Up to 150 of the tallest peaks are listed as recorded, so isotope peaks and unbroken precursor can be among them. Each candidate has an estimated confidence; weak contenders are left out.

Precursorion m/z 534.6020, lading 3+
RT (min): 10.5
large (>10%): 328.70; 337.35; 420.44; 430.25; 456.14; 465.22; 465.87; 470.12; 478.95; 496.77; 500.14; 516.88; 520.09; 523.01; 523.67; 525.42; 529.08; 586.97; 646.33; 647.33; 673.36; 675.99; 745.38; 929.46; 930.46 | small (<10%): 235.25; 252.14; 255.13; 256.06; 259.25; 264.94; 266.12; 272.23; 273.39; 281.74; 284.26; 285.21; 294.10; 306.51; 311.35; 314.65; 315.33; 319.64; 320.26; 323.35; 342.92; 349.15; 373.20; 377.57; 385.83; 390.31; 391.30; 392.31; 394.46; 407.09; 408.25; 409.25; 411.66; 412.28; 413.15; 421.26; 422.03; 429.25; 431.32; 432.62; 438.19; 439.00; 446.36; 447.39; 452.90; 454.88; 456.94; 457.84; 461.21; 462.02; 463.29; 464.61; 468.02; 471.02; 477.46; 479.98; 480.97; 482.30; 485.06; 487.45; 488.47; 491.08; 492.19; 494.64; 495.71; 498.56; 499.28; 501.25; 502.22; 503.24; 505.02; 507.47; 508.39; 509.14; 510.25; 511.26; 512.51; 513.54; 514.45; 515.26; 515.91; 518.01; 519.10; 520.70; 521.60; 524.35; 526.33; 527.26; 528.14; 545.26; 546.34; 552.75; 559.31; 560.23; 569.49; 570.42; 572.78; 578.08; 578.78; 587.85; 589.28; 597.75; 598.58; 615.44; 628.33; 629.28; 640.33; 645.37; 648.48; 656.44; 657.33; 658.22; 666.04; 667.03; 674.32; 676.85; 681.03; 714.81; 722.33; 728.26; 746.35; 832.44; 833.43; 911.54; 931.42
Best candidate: NHRHQPSVSEGTPR
Match probability: 99%
Theoretical neutral mass: 1600.7818 Da | Error: +1.4 ppm | Matched intensity: 37% | Neutral mass: 1600.784 Da | Order taken from the database: G11-T12, P13-R14
Annotation:
b2+: 252.14
y2+: 272.23
b5++: 337.35
b3+: 408.25
b3+ isotope: 409.25
y4-H2O+: 412.28
y4-H2O+ isotope: 413.15
b7-H2O++: 420.44
b7++: 429.25
y4+: 430.25
y4+ isotope: 431.32
y9++: 465.22
b8++: 478.95
y13+++: 496.77
b4+: 545.26
b4+ isotope: 546.34
y5+: 559.31
y5+ isotope: 560.23
b10++: 586.97
y6+: 646.33
y6+ isotope: 647.33
b5+: 673.36
b5+ isotope: 674.32
y12++: 675.99
y7+: 745.38
y7+ isotope: 746.35
y8+: 832.44
y8+ isotope: 833.43
y9+: 929.46
y9+ isotope: 930.46

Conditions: Conditions of this sample: run type: standard; material: synthetic tryptic peptide pool. MS instrument: Orbitrap Fusion ETD | fragmentation: CID. Fragments were measured at unit resolution, so match them within 0.5 m/z. These are synthetic peptides, not a digest.